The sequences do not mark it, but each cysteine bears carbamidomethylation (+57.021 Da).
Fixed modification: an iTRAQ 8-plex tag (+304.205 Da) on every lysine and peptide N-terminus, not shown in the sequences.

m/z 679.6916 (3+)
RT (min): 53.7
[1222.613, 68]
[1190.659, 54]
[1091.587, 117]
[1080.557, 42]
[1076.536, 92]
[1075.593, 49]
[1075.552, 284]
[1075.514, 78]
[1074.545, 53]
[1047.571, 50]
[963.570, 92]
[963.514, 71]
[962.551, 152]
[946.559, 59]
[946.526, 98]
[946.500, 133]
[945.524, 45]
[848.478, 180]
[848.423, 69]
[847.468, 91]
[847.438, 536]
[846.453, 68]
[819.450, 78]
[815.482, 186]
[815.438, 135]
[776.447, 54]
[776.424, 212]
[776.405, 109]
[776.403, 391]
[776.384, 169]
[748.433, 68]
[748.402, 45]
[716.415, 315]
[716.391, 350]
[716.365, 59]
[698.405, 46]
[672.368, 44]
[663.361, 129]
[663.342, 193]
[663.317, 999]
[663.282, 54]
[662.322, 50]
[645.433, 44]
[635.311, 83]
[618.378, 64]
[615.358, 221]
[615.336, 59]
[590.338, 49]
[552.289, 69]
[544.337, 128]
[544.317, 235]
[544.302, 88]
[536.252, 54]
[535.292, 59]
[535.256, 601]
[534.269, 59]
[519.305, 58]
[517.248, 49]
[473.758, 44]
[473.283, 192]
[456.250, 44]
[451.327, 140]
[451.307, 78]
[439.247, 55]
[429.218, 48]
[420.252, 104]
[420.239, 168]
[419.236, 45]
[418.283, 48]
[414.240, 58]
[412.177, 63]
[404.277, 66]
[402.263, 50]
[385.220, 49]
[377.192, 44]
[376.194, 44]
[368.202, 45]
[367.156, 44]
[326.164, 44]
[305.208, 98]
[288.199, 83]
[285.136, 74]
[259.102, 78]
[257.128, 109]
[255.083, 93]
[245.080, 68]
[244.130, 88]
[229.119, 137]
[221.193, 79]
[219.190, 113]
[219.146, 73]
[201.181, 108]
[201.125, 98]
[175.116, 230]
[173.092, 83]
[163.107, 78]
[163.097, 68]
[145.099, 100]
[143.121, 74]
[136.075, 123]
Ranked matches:
1) DDQLAVEFVTAAANIR	confident, 99%
Modifications: only the fixed ones; Calculated mass: 2036.0845 Da; Precursor error: -15.5 ppm; Matched intensity: 46%; Bond coverage: 14 of 15; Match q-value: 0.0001; Neutral mass: 2036.053 Da; Order not fixed by the main ion series: A13-N14
Annotated peaks: 173.092 [internal TA], 175.116 [y1], 229.119 [internal VE], 244.130 [internal TAA], 288.199 [y2], 385.220 [y3-NH3], 420.239 [b1], 456.250 [y4-NH3], 473.283 [y4], 517.248 [b2-H2O], 535.256 [b2], 544.317 [y5], 615.358 [y6], 663.317 [b3], 698.405 [y7-H2O], 716.415 [y7], 776.405 [b4], 815.482 [y8], 819.450 [a5], 847.438 [b5], 945.524 [y9-NH3], 946.526 [b6], 962.551 [y9], 1074.545 [y10-NH3], 1075.552 [b7], 1091.587 [y10], 1190.659 [y11], 1222.613 [b8]

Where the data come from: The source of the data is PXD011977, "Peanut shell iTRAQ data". Source organism: Arachis hypogaea. Sample conditions: run type: fraction series; material: shell; extract: high-pH reversed-phase peptide fraction; itraq channels: mixed treatment conditions. The protease used was trypsin. Measured on TripleTOF 5600.